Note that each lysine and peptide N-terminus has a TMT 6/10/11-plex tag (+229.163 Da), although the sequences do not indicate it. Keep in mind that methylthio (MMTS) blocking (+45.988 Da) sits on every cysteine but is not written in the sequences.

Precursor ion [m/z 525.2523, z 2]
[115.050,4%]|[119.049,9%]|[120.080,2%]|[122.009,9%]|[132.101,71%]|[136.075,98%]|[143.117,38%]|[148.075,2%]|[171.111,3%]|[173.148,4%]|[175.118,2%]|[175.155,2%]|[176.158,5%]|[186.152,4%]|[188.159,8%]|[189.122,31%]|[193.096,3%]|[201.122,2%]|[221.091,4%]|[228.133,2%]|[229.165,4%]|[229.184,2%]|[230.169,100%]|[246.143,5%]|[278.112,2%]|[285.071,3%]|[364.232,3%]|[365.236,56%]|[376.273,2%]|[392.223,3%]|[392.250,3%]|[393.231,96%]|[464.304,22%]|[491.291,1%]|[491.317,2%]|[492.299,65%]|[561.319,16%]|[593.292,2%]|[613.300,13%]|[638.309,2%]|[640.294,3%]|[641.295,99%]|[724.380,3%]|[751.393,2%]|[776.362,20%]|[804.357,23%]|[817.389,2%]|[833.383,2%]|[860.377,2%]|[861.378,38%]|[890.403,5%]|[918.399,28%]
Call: YVCYGGL [confident, 99%]
Mass error: -2.3 ppm
Share of listed intensity explained: 85%
Measured neutral mass: 1048.490 Da
Residues the ladder does not order: none
What each peak is: y1 (132.10); y2 (189.12); y3 (246.14); b1 (393.23); b2 (492.30); b3 (641.30); b4 (804.36); b5 (861.38); b6 (918.40); y2-18 (171.11); y3-18 (228.13); a1 (365.24); a2 (464.30); a3 (613.30); a4 (776.36); a5 (833.38); a6 (890.40); internal GG (115.05); internal YG-28 (193.10); internal YG (221.09); internal YGG (278.11); immonium Y (136.08); tag ion (230.17)

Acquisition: The study covers Mus musculus and Rattus norvegicus. Proteins digested with trypsin, TMT 10-plex labelled, pooled, high-pH RP fractionated; biotinylated (formerly S-nitrosated) peptides enriched by avidin affinity; nano-LC C18 on Orbitrap, data-dependent CID MS/MS. Protease for the digest: trypsin. Note that the instrument was Q Exactive HF.